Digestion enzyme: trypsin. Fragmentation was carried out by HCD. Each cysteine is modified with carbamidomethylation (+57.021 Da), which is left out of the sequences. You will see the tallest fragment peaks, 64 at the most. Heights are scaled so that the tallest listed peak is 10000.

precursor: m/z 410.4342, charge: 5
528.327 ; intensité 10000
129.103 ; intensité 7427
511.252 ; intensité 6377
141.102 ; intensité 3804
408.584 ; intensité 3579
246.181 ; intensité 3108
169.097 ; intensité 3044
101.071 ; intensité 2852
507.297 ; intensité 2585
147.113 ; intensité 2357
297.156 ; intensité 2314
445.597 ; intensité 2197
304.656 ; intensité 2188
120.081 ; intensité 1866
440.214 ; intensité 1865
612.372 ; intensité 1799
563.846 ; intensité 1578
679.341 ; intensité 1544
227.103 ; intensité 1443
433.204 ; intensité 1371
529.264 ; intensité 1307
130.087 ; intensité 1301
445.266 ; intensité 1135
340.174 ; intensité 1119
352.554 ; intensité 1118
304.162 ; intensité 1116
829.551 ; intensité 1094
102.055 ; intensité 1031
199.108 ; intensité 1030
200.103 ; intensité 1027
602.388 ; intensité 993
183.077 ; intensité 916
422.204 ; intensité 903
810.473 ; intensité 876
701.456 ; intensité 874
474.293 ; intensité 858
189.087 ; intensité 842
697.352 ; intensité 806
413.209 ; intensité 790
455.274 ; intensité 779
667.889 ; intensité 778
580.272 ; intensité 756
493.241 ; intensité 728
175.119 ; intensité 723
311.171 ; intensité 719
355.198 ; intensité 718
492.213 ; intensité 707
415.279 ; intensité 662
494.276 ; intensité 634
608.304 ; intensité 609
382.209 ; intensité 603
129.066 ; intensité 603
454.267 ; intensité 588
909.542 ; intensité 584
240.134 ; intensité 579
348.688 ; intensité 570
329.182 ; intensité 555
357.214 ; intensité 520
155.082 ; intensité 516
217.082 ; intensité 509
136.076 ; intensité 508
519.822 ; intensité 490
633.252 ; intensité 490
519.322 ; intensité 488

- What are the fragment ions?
  147.113: y1
246.181: y2
474.293: y4
602.388: y5
701.456: y6
829.551: y7
415.279: y7++
528.327: y9++
352.554: y9+++
563.846: y10++
612.372: y11++
408.584: y11+++
507.297: y14+++
329.182: b3
529.264: b5
697.352: b7
413.209: b8++
129.103: y1-H2O
130.087: y1-NH3
357.214: y3-H2O
519.322: y9-H2O++
667.889: y12-NH3++
183.077: b2-H2O
311.171: b3-H2O
440.214: b4-H2O
511.252: b5-H2O
608.304: b6-H2O
304.656: b6-H2O++
679.341: b7-H2O
340.174: b7-H2O++
102.055: a1
141.102: int. AP-CO
169.097: int. AP
199.108: int. PE-CO
200.103: int. AQ
227.103: int. PE
240.134: int. APA
297.156: int. PAQ
355.198: int. PEK
454.267: int. PEKV
101.071: imm. Q
519.822: y9-H2O++ isotope

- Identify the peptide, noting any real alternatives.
  EAKEAPAQPAPEKVKVEVK
Confidence in the match: almost certain

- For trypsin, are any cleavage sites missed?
  Count: 3. Location: after K3, K13 and K15.